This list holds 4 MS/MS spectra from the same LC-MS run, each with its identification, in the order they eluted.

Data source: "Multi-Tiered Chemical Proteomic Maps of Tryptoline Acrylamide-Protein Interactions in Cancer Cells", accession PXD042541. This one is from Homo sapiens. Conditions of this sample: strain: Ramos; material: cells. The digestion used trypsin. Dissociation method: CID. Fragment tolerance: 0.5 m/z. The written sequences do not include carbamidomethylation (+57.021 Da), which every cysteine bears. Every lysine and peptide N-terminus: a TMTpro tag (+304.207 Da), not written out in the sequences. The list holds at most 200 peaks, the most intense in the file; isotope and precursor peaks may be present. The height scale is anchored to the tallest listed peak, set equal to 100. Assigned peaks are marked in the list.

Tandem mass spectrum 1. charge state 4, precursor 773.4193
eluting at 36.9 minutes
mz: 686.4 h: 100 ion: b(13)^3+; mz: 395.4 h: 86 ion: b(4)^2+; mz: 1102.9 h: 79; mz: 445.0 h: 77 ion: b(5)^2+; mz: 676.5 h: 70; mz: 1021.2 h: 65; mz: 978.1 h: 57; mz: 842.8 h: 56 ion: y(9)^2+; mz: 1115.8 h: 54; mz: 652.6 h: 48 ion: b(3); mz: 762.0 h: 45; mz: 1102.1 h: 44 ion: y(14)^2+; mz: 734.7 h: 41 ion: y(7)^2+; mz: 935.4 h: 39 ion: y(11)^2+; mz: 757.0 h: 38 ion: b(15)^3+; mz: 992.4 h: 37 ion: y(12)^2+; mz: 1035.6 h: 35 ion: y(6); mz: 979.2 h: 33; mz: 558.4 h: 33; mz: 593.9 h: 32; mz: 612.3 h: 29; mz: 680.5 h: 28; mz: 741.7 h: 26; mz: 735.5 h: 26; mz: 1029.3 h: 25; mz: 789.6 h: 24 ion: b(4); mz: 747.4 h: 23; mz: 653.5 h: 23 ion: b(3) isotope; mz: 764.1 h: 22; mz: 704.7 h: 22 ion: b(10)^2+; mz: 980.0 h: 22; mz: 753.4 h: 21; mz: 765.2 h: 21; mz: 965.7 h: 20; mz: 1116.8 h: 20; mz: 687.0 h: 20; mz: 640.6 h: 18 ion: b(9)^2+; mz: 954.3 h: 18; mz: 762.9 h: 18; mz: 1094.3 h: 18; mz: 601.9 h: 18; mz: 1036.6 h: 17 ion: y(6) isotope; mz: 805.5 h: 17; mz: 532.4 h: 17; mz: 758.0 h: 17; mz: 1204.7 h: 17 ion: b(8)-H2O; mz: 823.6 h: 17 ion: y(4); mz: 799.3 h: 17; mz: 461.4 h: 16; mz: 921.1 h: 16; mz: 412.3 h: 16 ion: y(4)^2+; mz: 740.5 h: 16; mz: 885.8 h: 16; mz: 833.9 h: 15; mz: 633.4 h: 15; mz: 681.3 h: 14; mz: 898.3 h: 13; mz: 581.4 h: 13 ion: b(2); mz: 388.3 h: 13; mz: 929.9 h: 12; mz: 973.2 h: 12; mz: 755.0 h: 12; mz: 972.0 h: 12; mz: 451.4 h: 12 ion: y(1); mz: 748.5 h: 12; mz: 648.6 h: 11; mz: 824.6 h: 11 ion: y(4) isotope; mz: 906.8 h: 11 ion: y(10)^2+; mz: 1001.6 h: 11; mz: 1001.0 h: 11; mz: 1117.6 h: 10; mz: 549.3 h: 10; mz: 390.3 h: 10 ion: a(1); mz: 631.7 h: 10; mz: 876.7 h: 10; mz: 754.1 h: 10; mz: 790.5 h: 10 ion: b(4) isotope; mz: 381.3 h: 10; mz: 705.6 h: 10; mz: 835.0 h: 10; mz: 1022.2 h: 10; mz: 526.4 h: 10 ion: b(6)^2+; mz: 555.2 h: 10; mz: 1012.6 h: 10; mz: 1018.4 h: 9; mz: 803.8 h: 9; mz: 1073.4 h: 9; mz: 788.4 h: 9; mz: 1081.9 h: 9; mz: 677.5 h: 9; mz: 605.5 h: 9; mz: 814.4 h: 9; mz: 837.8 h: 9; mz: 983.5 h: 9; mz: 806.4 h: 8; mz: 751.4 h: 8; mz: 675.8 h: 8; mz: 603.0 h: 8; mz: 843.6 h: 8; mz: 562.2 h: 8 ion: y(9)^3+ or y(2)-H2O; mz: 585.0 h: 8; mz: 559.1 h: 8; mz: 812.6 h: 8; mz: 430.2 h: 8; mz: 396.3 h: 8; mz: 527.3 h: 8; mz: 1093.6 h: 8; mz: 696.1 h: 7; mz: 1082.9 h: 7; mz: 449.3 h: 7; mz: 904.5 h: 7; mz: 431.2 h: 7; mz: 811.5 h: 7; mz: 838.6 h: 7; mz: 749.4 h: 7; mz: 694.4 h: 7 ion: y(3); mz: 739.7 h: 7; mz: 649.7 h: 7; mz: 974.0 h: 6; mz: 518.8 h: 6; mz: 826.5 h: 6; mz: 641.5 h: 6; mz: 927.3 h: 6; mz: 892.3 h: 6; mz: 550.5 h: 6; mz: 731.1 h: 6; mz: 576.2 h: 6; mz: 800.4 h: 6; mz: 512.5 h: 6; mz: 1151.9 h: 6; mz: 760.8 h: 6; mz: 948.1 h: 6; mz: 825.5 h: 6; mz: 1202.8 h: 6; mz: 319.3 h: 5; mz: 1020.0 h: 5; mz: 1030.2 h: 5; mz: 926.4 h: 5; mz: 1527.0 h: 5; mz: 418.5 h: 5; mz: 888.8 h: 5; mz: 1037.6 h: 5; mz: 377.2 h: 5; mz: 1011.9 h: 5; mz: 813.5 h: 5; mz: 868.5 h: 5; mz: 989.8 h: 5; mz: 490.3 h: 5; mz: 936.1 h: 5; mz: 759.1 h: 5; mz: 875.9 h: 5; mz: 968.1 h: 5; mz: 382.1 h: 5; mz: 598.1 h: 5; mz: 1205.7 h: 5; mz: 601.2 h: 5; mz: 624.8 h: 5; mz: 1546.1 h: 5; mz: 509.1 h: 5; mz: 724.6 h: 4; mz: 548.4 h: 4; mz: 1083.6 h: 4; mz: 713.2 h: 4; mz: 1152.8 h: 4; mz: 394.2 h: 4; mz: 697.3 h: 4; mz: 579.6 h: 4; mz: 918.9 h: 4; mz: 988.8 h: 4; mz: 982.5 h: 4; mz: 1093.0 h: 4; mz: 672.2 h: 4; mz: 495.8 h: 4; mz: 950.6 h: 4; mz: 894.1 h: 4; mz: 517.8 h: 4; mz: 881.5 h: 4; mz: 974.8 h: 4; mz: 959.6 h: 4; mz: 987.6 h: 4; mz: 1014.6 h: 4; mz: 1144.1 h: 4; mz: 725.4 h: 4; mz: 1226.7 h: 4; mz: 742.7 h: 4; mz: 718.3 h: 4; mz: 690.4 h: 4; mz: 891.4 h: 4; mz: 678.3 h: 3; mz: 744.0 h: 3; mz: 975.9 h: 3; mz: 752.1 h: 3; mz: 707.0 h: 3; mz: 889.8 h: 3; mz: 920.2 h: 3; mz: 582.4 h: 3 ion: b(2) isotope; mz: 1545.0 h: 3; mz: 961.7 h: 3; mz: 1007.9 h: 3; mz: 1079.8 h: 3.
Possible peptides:
* LYAHVYGNGQSEKPDENEK (0.99)
Error: +7.8 ppm | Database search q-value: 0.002 | Protein match: Tetratricopeptide repeat protein 27 (TTC27, Q6P3X3) | Residues whose order the peaks leave open: L1-Y2, S11-E12, P14-D15, N17-E18

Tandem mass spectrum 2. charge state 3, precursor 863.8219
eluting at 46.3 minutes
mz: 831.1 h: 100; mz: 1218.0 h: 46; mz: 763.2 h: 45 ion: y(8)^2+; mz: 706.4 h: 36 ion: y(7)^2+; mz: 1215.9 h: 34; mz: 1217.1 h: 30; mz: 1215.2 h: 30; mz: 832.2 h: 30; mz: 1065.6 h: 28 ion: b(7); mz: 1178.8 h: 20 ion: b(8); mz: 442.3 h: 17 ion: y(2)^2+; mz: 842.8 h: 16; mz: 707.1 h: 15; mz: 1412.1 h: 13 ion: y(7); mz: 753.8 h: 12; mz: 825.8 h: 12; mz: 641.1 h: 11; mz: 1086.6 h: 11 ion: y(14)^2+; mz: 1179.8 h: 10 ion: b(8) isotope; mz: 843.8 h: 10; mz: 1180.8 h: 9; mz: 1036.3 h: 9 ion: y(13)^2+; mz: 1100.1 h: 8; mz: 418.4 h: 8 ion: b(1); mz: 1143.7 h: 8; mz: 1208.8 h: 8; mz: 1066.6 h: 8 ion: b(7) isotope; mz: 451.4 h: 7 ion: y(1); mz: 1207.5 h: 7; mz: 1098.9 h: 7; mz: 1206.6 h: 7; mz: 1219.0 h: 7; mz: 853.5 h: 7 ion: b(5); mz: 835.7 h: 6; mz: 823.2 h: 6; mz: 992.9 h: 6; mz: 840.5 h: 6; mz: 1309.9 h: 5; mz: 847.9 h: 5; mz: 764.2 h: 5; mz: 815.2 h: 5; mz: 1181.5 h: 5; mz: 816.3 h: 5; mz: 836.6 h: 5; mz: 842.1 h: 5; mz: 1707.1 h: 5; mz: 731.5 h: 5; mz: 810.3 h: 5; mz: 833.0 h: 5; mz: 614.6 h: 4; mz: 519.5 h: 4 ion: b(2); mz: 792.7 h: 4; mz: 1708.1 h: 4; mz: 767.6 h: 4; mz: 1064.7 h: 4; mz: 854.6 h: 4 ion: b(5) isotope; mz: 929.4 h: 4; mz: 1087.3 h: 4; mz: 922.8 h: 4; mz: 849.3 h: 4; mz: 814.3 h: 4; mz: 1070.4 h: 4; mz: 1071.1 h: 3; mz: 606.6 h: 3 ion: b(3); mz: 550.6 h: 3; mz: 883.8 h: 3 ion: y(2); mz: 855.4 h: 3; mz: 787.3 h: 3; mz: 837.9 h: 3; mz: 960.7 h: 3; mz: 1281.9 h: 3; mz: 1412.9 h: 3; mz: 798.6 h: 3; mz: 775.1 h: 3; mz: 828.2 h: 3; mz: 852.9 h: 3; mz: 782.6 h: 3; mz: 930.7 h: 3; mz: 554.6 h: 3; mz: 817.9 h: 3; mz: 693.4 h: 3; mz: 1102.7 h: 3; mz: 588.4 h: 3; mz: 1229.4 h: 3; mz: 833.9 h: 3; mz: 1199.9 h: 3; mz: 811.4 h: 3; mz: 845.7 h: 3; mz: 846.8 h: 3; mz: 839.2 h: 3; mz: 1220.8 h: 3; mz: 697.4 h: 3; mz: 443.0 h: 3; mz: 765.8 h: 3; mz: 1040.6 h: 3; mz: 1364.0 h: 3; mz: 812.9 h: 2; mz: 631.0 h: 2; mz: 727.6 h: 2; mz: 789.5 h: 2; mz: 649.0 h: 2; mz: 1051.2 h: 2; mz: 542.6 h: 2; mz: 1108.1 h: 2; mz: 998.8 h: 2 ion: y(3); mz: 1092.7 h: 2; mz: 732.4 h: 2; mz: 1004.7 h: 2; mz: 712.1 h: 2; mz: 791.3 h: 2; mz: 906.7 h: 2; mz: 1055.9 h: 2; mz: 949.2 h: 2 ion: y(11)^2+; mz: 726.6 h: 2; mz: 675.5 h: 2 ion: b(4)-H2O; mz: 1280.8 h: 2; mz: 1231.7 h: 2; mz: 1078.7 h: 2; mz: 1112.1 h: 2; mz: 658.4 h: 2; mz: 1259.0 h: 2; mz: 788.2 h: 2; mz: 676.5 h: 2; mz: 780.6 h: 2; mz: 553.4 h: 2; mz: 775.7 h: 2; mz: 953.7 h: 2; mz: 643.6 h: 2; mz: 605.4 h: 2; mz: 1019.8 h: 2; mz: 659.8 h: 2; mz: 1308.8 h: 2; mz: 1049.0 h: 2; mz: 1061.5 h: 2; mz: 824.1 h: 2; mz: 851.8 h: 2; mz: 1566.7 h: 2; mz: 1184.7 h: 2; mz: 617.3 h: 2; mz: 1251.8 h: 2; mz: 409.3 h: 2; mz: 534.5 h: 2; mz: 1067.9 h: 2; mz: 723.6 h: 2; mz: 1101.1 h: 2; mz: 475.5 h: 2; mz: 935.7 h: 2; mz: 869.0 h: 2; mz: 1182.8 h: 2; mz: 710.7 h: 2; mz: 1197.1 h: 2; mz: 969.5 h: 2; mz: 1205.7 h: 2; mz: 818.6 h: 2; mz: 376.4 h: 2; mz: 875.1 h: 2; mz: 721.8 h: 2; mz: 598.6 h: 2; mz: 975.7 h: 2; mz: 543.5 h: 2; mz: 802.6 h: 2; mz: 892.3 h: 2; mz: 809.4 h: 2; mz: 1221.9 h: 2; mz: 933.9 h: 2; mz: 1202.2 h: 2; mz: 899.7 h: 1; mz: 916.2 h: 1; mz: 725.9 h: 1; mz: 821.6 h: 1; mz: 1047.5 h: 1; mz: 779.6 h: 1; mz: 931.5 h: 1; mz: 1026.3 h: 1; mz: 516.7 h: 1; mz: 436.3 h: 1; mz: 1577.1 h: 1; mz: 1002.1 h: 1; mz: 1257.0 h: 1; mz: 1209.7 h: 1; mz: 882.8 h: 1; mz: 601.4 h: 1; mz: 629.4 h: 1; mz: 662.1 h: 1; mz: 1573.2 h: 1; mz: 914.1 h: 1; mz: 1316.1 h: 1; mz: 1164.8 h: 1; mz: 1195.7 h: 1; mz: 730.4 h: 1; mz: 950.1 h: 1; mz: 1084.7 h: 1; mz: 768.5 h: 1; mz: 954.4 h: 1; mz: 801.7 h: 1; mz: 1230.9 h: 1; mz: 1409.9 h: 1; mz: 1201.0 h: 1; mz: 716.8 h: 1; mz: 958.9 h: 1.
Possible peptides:
* LTSSCPDLPSQTDKK (0.99)
Error: +5.3 ppm | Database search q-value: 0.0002 | Protein match: Syntaxin-17 (STX17, P56962) | Residues whose order the peaks leave open: P6-D7, P9-T12

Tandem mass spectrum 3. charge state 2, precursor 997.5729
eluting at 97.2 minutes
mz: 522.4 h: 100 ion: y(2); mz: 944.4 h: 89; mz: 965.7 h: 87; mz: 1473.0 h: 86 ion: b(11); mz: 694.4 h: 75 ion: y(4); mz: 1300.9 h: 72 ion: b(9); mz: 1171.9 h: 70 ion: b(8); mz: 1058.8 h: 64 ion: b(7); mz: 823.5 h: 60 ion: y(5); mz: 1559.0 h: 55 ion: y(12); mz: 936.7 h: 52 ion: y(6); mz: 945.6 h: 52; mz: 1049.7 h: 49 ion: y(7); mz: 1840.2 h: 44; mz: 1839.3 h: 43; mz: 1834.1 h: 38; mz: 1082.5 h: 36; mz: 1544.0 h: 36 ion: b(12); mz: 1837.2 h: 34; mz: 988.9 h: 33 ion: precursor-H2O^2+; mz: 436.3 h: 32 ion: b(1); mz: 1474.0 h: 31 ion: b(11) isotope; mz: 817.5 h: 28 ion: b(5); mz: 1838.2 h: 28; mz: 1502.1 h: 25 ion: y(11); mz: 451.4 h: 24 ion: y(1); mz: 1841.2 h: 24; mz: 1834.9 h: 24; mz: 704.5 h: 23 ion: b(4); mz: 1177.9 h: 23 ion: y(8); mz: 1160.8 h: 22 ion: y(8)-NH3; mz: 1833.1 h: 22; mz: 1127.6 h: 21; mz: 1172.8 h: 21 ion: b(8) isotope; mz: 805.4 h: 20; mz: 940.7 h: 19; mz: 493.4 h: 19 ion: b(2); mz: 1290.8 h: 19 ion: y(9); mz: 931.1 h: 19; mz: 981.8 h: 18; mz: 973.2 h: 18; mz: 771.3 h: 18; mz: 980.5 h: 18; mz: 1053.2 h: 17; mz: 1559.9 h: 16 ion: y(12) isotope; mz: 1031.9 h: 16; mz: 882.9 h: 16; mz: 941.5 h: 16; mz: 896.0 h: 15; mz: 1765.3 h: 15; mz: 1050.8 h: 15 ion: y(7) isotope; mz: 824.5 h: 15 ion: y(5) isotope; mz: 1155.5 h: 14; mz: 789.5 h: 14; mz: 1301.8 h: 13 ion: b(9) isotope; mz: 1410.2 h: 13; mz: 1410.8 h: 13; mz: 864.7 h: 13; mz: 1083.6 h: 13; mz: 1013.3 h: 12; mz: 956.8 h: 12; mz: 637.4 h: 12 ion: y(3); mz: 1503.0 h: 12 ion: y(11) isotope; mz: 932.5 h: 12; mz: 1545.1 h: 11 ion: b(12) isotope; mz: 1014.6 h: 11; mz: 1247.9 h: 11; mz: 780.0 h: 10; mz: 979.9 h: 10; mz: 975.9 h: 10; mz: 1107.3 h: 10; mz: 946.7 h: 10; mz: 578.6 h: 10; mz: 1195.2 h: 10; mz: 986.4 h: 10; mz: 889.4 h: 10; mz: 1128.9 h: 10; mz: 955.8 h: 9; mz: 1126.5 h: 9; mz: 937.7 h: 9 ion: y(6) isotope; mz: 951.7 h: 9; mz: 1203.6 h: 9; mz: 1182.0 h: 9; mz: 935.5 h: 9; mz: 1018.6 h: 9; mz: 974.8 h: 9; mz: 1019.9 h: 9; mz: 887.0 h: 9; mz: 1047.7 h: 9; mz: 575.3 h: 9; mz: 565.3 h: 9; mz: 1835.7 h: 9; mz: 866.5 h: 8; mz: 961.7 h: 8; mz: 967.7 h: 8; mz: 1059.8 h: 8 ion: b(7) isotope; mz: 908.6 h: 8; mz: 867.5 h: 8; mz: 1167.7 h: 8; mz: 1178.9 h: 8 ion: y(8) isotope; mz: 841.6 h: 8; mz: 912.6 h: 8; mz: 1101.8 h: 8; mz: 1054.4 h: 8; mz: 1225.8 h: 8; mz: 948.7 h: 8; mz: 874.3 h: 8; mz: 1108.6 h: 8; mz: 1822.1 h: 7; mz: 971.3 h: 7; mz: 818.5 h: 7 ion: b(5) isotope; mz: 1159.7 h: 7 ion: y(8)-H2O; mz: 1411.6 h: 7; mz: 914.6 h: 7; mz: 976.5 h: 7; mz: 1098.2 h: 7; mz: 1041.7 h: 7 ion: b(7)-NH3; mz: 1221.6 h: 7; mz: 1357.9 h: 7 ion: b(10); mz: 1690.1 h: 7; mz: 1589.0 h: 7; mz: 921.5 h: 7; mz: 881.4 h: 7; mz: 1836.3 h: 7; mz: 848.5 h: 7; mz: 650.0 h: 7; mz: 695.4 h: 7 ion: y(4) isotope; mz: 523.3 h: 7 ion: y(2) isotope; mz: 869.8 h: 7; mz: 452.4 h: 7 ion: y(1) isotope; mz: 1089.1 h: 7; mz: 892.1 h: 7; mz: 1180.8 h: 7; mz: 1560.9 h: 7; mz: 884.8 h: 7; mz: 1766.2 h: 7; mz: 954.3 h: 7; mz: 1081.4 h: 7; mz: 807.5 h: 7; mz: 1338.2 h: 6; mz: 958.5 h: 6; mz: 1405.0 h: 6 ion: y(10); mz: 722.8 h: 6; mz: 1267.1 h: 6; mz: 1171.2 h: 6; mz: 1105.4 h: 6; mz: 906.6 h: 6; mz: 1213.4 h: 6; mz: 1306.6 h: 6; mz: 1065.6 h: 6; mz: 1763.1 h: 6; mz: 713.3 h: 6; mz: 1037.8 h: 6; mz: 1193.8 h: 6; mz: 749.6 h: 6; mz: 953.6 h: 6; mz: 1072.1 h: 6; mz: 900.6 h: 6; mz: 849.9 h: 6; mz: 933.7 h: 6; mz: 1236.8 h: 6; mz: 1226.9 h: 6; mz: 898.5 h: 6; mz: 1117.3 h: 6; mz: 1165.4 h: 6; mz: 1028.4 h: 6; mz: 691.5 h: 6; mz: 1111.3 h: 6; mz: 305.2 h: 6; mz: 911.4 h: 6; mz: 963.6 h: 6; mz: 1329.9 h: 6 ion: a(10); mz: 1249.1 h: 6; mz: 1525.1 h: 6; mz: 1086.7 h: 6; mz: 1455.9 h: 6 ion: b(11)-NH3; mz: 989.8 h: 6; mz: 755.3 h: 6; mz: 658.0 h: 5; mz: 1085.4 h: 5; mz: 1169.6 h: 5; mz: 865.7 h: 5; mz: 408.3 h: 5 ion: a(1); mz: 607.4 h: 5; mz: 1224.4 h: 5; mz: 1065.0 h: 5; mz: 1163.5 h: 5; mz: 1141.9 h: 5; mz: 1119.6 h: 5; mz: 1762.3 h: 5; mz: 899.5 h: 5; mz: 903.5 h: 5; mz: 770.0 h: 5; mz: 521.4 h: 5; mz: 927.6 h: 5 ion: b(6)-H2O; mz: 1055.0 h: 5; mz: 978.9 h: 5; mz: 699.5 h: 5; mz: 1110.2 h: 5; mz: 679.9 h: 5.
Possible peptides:
* MGPNLQLIEGDAK (0.99)
Error: +7.5 ppm | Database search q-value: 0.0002 | Protein match: Conserved oligomeric Golgi complex subunit 4 (COG4, Q9H9E3) | Residues whose order the peaks leave open: none

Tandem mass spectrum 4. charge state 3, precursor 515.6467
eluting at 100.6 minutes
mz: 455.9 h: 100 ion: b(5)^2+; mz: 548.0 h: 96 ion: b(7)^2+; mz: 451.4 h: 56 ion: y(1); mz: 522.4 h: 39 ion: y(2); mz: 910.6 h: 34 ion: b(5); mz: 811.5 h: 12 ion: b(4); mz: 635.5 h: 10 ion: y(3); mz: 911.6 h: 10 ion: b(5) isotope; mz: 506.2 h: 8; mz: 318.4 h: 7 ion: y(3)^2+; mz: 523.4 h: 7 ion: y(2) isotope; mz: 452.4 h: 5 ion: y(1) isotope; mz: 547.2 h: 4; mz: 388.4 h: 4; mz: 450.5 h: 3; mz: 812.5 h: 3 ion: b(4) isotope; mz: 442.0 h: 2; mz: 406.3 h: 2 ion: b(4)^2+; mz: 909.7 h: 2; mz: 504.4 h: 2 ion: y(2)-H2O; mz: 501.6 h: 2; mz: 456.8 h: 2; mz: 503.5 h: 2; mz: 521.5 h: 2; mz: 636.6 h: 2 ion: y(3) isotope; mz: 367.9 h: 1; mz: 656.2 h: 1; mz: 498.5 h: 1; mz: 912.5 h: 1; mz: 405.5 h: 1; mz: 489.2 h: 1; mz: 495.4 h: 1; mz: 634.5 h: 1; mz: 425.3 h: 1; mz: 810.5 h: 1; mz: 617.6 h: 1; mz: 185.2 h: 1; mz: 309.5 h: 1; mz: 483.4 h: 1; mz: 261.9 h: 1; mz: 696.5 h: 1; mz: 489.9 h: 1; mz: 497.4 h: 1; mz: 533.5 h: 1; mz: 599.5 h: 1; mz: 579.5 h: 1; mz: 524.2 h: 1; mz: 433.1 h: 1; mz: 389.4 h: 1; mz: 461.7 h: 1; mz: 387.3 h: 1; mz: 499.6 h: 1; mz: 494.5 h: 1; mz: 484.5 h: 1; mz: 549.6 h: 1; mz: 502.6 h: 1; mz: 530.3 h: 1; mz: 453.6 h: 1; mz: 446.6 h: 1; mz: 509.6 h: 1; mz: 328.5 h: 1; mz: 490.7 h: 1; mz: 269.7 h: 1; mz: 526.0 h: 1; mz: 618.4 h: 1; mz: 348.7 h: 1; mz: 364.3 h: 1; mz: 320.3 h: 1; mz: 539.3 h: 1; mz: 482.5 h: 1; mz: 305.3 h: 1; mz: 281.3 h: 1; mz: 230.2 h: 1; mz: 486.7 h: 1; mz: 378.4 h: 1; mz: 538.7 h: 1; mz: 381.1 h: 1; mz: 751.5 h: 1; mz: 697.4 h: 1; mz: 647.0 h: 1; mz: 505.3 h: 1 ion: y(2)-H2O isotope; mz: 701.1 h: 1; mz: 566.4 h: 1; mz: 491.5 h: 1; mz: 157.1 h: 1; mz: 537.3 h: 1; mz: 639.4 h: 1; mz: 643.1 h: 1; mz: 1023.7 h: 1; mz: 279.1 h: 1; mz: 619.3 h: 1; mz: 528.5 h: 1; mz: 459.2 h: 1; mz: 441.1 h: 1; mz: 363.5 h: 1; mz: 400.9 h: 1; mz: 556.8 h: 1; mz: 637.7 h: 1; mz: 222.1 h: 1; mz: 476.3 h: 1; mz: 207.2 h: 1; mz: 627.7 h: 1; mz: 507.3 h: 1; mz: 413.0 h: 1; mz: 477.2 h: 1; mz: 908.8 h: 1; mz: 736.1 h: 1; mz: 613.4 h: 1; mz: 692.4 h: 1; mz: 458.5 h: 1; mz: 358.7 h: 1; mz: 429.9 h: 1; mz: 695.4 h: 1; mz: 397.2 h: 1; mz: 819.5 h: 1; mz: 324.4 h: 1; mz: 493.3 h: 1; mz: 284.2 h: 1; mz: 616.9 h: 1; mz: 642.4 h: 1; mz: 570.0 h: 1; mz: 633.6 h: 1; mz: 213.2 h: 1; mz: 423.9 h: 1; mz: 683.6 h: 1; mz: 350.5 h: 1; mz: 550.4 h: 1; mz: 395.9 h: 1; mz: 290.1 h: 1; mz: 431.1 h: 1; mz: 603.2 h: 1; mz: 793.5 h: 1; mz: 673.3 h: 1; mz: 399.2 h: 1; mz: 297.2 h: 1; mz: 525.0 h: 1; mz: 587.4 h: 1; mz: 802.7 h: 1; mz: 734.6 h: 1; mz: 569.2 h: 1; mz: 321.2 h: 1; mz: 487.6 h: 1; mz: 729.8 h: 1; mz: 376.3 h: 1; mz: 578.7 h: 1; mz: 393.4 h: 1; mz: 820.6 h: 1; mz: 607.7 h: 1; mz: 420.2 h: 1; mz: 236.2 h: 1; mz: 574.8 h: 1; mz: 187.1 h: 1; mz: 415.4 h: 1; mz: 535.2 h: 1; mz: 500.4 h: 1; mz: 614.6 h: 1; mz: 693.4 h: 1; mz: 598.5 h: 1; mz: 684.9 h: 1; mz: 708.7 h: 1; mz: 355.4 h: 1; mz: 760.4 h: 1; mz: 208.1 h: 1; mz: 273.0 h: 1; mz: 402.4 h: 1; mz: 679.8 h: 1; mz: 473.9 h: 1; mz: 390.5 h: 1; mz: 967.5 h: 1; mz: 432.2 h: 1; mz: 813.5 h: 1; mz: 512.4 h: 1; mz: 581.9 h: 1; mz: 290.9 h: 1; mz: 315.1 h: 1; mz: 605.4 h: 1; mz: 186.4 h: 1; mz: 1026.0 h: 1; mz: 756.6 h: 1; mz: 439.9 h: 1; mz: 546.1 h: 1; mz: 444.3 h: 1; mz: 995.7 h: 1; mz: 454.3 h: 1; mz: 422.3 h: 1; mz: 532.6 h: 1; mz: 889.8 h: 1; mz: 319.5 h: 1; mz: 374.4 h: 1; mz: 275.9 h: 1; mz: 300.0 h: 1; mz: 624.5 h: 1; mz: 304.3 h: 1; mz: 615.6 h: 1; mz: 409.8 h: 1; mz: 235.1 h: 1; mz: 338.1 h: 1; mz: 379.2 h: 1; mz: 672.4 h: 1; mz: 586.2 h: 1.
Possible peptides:
* DLYDVLAK (0.99)
Error: +4.9 ppm | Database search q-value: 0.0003 | Protein match: [F-actin]-monooxygenase MICAL1 (MICAL1, Q8TDZ2) | Residues whose order the peaks leave open: D1-D4